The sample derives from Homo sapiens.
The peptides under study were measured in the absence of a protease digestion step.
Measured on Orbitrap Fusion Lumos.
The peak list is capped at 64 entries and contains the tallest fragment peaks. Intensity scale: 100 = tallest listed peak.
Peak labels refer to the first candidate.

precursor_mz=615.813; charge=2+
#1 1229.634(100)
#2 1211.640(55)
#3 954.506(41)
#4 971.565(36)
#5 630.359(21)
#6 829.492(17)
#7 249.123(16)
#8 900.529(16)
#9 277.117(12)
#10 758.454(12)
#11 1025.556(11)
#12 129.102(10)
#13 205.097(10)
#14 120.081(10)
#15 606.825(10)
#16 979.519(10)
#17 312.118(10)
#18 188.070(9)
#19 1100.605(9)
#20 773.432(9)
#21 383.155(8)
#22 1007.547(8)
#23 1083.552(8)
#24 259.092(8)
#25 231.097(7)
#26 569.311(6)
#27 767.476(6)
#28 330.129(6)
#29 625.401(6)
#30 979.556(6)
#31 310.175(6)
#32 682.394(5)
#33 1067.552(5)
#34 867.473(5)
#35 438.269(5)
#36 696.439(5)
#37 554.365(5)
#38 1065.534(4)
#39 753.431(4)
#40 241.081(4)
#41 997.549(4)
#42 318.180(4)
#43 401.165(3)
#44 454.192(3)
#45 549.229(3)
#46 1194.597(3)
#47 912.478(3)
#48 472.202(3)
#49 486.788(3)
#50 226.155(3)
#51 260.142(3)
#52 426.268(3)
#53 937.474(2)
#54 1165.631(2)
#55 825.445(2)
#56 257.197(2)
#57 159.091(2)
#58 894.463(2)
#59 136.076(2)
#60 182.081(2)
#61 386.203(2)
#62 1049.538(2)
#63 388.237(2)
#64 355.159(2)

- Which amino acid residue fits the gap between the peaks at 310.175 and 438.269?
  The interval measures 128.094 and matches lysine (K), residue mass 128.095.

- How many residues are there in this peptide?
  It contains 10 residues.

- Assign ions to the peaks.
  182.08 (y1+ +Y); 310.18 (y2+ +K); 438.27 (y3+ +K); 569.31 (y4+ +M); 682.39 (y5+ +I); 753.43 (y6+ +A); 867.47 (y7+ +N); 954.51 (y8+ +S); 1083.55 (y9+ +E); 277.12 (b2+ +FE); 549.23 (b5+ +SNA); 1049.54 (b9+); 937.47 (y8-NH3+); 1065.53 (y9-H2O+); 249.12 (a2+); 386.20 (int. SNAI); 388.24 (int. MKK); 120.08 (immonium F); 136.08 (immonium Y)

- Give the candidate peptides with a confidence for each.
  FESNAIMKKY
Est. probability: 0.99
Other contenders: none
Looks chimeric with: EEAAAKPKSLW, 2+, precursor 615.33. Ions: 205.10 (y1+); 259.09 (b2+); 318.18 (y2+); 330.13 (b3+); 401.17 (b4+); 472.20 (b5+); 630.36 (y5+); 758.45 (y6+); 825.45 (b8+); 829.49 (y7+); 900.53 (y8+); 912.48 (b9+); 971.57 (y9+); 1025.56 (b10+); 1100.61 (y10+)